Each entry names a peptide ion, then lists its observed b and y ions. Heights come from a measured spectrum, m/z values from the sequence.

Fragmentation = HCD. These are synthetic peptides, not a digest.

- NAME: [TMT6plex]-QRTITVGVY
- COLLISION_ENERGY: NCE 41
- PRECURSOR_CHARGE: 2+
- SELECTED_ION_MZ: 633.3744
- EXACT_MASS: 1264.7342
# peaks
(182.08; 49) = y1
(281.15; 9) = y2
(338.17; 1) = y3
(358.23; 11) = b1
(364.73; 10) = b4^2+
(415.26; 47) = b5^2+
(464.79; 22) = b6^2+
(493.30; 100) = b7^2+
(514.33; 10) = b2
(542.84; 10) = b8^2+
(615.38; 7) = b3
(728.46; 10) = b4
(829.51; 32) = b5
(908.52; 6) = y8
(928.58; 17) = b6
(985.60; 78) = b7
(1084.67; 2) = b8

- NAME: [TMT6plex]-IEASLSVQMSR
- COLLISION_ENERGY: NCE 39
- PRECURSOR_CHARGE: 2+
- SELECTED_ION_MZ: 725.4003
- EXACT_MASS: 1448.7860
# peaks
(175.12; 100) = y1
(262.15; 31) = y2
(343.25; 74) = b1
(393.19; 7) = y3
(472.30; 68) = b2
(521.25; 14) = y4
(543.33; 29) = b3
(620.32; 12) = y5
(630.37; 39) = b4
(707.35; 33) = y6
(743.45; 42) = b5
(820.43; 14) = y7
(830.48; 88) = b6
(907.47; 24) = y8
(929.55; 31) = b7
(978.50; 60) = y9
(1057.61; 24) = b8
(1107.55; 81) = y10
(1188.65; 10) = b9

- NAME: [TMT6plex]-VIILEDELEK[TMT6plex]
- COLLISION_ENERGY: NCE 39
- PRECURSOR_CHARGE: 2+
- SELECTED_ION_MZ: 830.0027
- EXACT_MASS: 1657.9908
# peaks
(329.24; 100) = b1
(376.28; 76) = y1
(442.32; 88) = b2
(505.32; 15) = y2
(555.41; 68) = b3
(618.40; 20) = y3
(668.49; 28) = b4
(747.45; 31) = y4
(797.53; 24) = b5
(862.47; 18) = y5
(912.56; 35) = b6
(991.51; 27) = y6
(1041.60; 22) = b7
(1104.60; 28) = y7
(1154.69; 12) = b8
(1217.68; 22) = y8
(1283.73; 8) = b9
(1330.77; 23) = y9

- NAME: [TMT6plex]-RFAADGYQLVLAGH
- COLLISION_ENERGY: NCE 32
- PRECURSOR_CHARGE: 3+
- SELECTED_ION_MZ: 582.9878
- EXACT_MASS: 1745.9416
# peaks
(156.08; 79) = y1
(213.10; 48) = y2
(284.14; 26) = y3
(395.72; 57) = b5^2+
(397.22; 16) = y4
(424.23; 3) = b6^2+
(496.29; 7) = y5
(505.77; 8) = b7^2+
(569.80; 77) = b8^2+
(609.37; 7) = y6
(626.34; 100) = b9^2+
(675.87; 84) = b10^2+
(732.41; 34) = b11^2+
(737.43; 2) = y7
(767.93; 16) = b12^2+
(790.44; 7) = b5
(796.44; 20) = b13^2+
(847.46; 2) = b6
(957.52; 3) = y9
(1010.53; 3) = b7
(1138.58; 5) = b8
(1251.67; 3) = b9
(1350.74; 3) = b10

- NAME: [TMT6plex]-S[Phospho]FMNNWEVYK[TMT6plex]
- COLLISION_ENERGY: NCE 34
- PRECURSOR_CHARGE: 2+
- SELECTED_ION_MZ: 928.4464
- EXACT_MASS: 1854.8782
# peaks
(376.28; 100) = y1
(397.17; 23) = b1
(539.34; 95) = y2
(638.41; 63) = y3
(675.28; 14) = b3
(767.45; 47) = y4
(953.53; 24) = y5
(1067.57; 24) = y6
(1181.62; 24) = y7
(1312.66; 14) = y8

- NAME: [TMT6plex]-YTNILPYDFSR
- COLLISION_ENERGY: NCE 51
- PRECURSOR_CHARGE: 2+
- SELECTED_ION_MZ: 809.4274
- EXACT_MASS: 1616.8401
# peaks
(175.12; 71) = y1
(262.15; 14) = y2
(393.23; 56) = b1
(409.22; 44) = y3
(494.28; 47) = b2
(524.25; 3) = y4
(608.32; 100) = b3
(687.31; 1) = y5
(721.41; 16) = b4
(784.36; 4) = y6
(834.49; 2) = b5
(897.45; 1) = y7

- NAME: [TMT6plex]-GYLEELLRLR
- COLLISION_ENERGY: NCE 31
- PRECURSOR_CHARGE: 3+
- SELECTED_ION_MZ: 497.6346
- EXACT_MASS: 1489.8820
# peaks
(175.12; 52) = y1
(222.66; 3) = y3^2+
(279.20; 4) = y4^2+
(287.19; 5) = b1
(288.20; 17) = y2
(335.74; 98) = y5^2+
(400.26; 100) = y6^2+
(444.30; 7) = y3
(450.26; 48) = b2
(464.78; 5) = y7^2+
(521.32; 6) = y8^2+
(557.39; 12) = y4
(563.34; 58) = b3
(602.35; 46) = b8^2+
(602.86; 38) = y9^2+
(658.89; 27) = b9^2+
(670.47; 7) = y5
(692.38; 91) = b4
(799.51; 4) = y6
(821.42; 80) = b5
(928.56; 2) = y7
(934.51; 15) = b6
(1047.59; 3) = b7

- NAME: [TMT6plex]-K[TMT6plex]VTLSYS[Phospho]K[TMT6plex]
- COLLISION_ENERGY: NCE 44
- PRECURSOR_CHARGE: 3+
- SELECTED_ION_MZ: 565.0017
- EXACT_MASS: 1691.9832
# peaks
(294.22; 61) = b1^2+
(343.75; 48) = b2^2+
(376.28; 63) = y1
(394.28; 100) = b3^2+
(450.82; 34) = b4^2+
(494.33; 36) = b5^2+
(575.87; 9) = b6^2+
(587.43; 31) = b1
(686.50; 9) = b2
(787.54; 12) = b3
(900.63; 5) = b4
(987.66; 6) = b5

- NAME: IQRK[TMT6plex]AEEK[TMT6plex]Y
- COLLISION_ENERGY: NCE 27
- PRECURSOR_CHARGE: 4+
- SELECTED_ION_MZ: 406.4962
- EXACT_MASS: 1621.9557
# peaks
(182.08; 24) = y1
(319.20; 2) = b6^3+
(362.22; 5) = b7^3+
(413.78; 5) = b5^2+
(461.28; 13) = y7^3+
(478.30; 22) = b6^2+
(481.30; 100) = b8^3+
(503.96; 42) = y8^3+
(539.34; 16) = y2
(542.82; 13) = b7^2+
(668.38; 3) = y3

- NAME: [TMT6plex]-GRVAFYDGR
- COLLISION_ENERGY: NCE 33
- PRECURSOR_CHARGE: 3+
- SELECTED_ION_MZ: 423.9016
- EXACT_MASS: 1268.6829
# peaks
(175.12; 6) = y1
(222.15; 17) = b2^2+
(232.14; 92) = y2
(255.62; 1) = y4^2+
(271.68; 2) = b3^2+
(287.19; 1) = b1
(307.20; 3) = b4^2+
(329.15; 2) = y5^2+
(347.17; 11) = y3
(380.74; 7) = b5^2+
(462.27; 8) = b6^2+
(510.23; 19) = y4
(519.78; 100) = b7^2+
(548.29; 11) = b8^2+
(657.30; 13) = y5
(728.34; 7) = y6
(760.47; 1) = b5
(827.40; 3) = y7

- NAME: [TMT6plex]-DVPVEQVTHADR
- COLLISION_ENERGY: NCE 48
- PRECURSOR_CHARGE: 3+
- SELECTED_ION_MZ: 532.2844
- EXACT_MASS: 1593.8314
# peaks
(175.12; 33) = y1
(249.62; 7) = y4^2+
(290.15; 3) = y2
(300.15; 2) = y5^2+
(345.20; 57) = b1
(361.18; 13) = y3
(444.27; 100) = b2
(498.24; 10) = y4
(541.32; 15) = b3
(599.29; 13) = y5
(640.39; 19) = b4
(698.36; 5) = y6
(769.43; 8) = b5
(826.42; 2) = y7
(897.49; 2) = b6
(955.46; 1) = y8

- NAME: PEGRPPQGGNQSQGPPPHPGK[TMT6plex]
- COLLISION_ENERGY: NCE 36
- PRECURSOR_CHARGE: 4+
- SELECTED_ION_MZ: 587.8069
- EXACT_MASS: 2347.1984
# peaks
(227.10; 11) = b2
(265.68; 21) = y3^2+
(334.21; 5) = y4^2+
(376.28; 12) = y1
(381.70; 4) = b7^2+
(382.73; 4) = y5^2+
(431.26; 23) = y6^2+
(433.30; 16) = y2
(440.23; 13) = b4
(479.79; 21) = y7^2+
(495.74; 10) = b10^2+
(508.30; 22) = y8^2+
(530.35; 100) = y3
(559.77; 13) = b11^2+
(603.29; 6) = b12^2+
(615.84; 11) = y10^2+
(667.41; 7) = y4
(695.83; 11) = b14^2+
(708.04; 14) = y19^3+
(744.35; 4) = b15^2+
(751.06; 9) = y20^3+
(762.39; 6) = b7
(764.46; 14) = y5
(861.51; 14) = y6
(876.43; 5) = b9
(990.48; 6) = b10

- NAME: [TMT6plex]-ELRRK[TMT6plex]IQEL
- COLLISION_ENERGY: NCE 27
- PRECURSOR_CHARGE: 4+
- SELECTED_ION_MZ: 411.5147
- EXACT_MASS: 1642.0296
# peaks
(132.10; 4) = y1
(359.21; 36) = b1
(381.26; 2) = b5^3+
(391.25; 18) = y7^3+
(418.95; 5) = b6^3+
(428.95; 100) = y8^3+
(461.64; 2) = b7^3+
(504.65; 3) = b8^3+
(508.33; 1) = y6^2+